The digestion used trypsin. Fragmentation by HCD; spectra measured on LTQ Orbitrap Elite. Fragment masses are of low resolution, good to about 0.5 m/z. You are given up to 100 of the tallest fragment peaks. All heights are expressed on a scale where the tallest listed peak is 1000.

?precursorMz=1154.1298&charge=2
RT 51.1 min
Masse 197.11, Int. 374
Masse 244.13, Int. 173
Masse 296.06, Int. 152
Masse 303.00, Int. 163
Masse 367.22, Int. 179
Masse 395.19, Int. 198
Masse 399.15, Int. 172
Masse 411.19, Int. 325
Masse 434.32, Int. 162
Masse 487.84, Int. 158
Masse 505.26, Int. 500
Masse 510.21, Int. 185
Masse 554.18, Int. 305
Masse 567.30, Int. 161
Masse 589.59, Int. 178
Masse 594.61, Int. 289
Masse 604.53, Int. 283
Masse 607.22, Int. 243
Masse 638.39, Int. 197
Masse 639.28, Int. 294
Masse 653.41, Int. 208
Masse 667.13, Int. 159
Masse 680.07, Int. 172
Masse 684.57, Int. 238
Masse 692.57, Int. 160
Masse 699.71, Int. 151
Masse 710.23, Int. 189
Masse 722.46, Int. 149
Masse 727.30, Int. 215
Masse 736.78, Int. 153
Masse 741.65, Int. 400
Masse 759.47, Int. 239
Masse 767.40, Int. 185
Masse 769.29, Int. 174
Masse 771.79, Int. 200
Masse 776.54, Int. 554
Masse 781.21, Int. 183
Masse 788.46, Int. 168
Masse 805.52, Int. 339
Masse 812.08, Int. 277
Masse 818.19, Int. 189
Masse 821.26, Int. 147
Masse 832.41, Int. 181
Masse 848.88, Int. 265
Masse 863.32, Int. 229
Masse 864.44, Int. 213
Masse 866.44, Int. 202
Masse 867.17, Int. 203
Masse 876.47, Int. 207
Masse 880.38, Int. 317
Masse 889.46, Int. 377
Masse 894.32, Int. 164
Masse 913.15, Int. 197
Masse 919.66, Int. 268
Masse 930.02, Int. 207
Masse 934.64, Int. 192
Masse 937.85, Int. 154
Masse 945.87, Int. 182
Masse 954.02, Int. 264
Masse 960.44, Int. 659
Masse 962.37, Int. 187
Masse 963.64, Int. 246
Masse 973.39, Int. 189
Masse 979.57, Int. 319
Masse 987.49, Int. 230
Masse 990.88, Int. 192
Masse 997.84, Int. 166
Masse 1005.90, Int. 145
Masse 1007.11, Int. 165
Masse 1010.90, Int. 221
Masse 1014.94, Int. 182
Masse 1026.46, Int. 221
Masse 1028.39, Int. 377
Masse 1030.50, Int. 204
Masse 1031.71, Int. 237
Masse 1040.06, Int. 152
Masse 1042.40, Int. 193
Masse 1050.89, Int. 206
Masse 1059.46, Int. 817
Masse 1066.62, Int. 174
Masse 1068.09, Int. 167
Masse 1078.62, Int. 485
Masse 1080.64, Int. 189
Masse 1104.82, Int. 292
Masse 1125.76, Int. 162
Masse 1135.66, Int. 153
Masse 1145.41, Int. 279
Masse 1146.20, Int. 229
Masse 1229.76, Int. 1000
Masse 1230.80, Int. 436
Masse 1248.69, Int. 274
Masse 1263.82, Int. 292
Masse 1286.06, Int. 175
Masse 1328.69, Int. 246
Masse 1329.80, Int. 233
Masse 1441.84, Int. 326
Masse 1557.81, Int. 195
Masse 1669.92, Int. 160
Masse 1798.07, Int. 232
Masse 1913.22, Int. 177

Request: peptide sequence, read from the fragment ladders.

Precursor m/z 1154.1298 at 2+ works out to 2306.245 Da neutral mass.

Stepping through the y ions from the C-terminus, beginning from water plus a proton (19.018):
y? 434.32: +415.30 = a gap that this step does not resolve
y? 505.26: +70.94 = A
y? 776.54: +271.28 = a gap, perhaps D + R
y? 889.46: +112.92 = L/I
y? 960.44: +70.98 = A
y? 1059.46: +99.02 = V
y? 1229.76: +170.30 = a gap, perhaps A + V, or G + L/I
y? 1328.69: +98.93 = V
y? 1441.84: +113.15 = L/I
y? 1669.92: +228.08 = a gap, perhaps D + L/I, or E + V, or M + P, or N + N
y? 1798.07: +128.15 = K/Q
Between the last y ion and the whole peptide (MH+): 509.18 = a gap that this step does not resolve

b ladder from the N-terminus, baseline proton = 1.007:
b2 197.11: +196.10 = a gap, perhaps P + V
b3 296.06: +98.95 = V
b4 395.19: +99.13 = V
b5 510.21: +115.02 = D
b6 638.39: +128.18 = K/Q
b8 866.44: +228.05 = a gap, perhaps D + L/I, or E + V, or M + P, or N + N
b9 979.57: +113.13 = L/I
b10 1078.62: +99.05 = V
b11 1135.66: +57.04 = G
b12 1248.69: +113.03 = L/I

These steps get as far as [196.10 Da]VVD(K/Q)[228.05 Da]LVGLVAL[271.28 Da]A[415.30 Da], leaving the gaps open. Any L could be I.

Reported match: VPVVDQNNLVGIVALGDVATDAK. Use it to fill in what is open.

VP weighs 196.121, for the gap of 196.10.
NN weighs 228.086, for the gap of 228.05.
GDV weighs 271.117, for the gap of 271.28.
TDAK weighs 415.207, for the gap of 415.30.
Calculated mass 2306.248 Da; observed 2306.245 Da.

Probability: 99%
Interpreted peaks: 434.32 y4; 505.26 y5; 776.54 y8; 889.46 y9; 960.44 y10; 1059.46 y11; 1229.76 y13; 1328.69 y14; 1441.84 y15; 1669.92 y17; 1798.07 y18; 1104.82 y22^2+; 197.11 b2; 296.06 b3; 395.19 b4; 510.21 b5; 638.39 b6; 866.44 b8; 979.57 b9; 1078.62 b10; 1135.66 b11; 1248.69 b12; 367.22 a4; 1145.41 precursor-18^2+; 1230.80 y13 isotope